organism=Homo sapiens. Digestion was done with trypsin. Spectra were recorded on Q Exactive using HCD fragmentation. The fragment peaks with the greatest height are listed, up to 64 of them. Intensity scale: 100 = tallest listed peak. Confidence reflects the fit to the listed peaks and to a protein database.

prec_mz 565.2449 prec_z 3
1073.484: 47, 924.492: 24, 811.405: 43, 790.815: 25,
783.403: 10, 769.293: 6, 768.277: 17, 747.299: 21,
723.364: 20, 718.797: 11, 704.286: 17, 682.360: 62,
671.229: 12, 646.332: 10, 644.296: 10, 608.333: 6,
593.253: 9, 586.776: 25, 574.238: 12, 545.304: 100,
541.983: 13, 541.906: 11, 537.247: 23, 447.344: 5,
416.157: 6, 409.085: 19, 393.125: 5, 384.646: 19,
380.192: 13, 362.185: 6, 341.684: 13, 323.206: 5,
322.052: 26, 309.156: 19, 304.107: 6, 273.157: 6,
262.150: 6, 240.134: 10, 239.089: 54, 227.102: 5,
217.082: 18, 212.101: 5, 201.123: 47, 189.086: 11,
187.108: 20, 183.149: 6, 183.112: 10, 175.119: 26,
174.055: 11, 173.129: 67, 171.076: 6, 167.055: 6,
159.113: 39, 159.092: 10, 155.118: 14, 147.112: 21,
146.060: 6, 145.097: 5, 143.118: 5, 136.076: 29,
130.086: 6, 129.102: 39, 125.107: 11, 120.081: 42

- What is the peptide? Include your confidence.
  LSGC(mmts)DVC(mmts)LEHPSVSR
Est. probability: 99%

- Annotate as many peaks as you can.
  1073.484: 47 y9, 924.492: 24 y8, 811.405: 43 y7, 790.815: 25 y14^2,
783.403: 10 unassigned, 769.293: 6 unassigned, 768.277: 17 unassigned, 747.299: 21 y13^2,
723.364: 20 unassigned, 718.797: 11 y12^2, 704.286: 17 unassigned, 682.360: 62 y6,
671.229: 12 unassigned, 646.332: 10 unassigned, 644.296: 10 y11^2, 608.333: 6 unassigned,
593.253: 9 unassigned, 586.776: 25 y10^2, 574.238: 12 unassigned, 545.304: 100 y5,
541.983: 13 unassigned, 541.906: 11 unassigned, 537.247: 23 y9^2, 447.344: 5 unassigned,
416.157: 6 unassigned, 409.085: 19 SGC(mmts)D internal, 393.125: 5 unassigned, 384.646: 19 unassigned,
380.192: 13 LEH internal, 362.185: 6 LEH-H2O internal, 341.684: 13 y6^2, 323.206: 5 unassigned,
322.052: 26 GC(mmts)D internal, 309.156: 19 unassigned, 304.107: 6 unassigned, 273.157: 6 y5^2,
262.150: 6 y2, 240.134: 10 b3-H2O, 239.089: 54 unassigned, 227.102: 5 unassigned,
217.082: 18 unassigned, 212.101: 5 unassigned, 201.123: 47 b2, 189.086: 11 unassigned,
187.108: 20 SV internal, 183.149: 6 unassigned, 183.112: 10 b2-H2O, 175.119: 26 y1,
174.055: 11 unassigned, 173.129: 67 a2, 171.076: 6 unassigned, 167.055: 6 unassigned,
159.113: 39 SV-CO internal, 159.092: 10 unassigned, 155.118: 14 unassigned, 147.112: 21 unassigned,
146.060: 6 unassigned, 145.097: 5 unassigned, 143.118: 5 unassigned, 136.076: 29 unassigned,
130.086: 6 unassigned, 129.102: 39 unassigned, 125.107: 11 unassigned, 120.081: 42 unassigned

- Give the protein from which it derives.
  Kanadaptin (SLC4A1AP, Q9BWU0), residues 140 to 154.